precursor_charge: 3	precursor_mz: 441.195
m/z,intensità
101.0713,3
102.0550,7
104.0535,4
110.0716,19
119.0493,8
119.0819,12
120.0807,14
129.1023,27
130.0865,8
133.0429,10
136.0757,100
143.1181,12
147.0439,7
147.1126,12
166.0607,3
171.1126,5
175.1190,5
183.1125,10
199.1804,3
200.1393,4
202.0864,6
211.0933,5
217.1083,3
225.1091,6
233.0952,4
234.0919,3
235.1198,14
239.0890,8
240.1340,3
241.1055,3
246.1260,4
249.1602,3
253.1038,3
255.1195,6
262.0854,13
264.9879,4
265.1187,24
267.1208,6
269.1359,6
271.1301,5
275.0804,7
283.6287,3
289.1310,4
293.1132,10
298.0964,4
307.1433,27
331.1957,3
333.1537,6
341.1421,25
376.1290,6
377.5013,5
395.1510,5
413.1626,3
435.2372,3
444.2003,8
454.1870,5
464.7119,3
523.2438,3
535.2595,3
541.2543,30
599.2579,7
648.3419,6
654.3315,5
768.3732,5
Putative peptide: YETC(+57.02)NIPHC(+57.02)K (99%)
PTMs: carbamidomethylation on C4 and carbamidomethylation on C9
Bonds covered: 8 of 9
Species: Salmo salar
Interpreted peaks: immonium E (102.0550); immonium H (110.0716); y1-H2O (129.1023); y1-NH3 (130.0865); immonium C(cam) (133.0429); immonium Y (136.0757); y1 (147.1126); int. TC(+57.02)-CO (234.0919); int. PH (235.1198); int. TC(+57.02) (262.0854); a2 (265.1187); y4++ (271.1301); int. C(+57.02)N (275.0804); y2-H2O (289.1310); b2 (293.1132); int. HC(+57.02) (298.0964); y2 (307.1433); int. TC(+57.02)N (376.1290); int. PHC(+57.02) (395.1510); y3 (444.2003); y7++ (464.7119); y4-H2O (523.2438); y4 (541.2543); y5 (654.3315); y6 (768.3732)

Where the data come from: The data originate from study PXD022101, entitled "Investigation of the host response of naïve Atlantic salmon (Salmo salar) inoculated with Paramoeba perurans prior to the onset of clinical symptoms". Sample: Salmo salar. Experimental condition: material: blood serum. The sample was digested using trypsin. MS2 spectra: HCD, acquired on Q Exactive.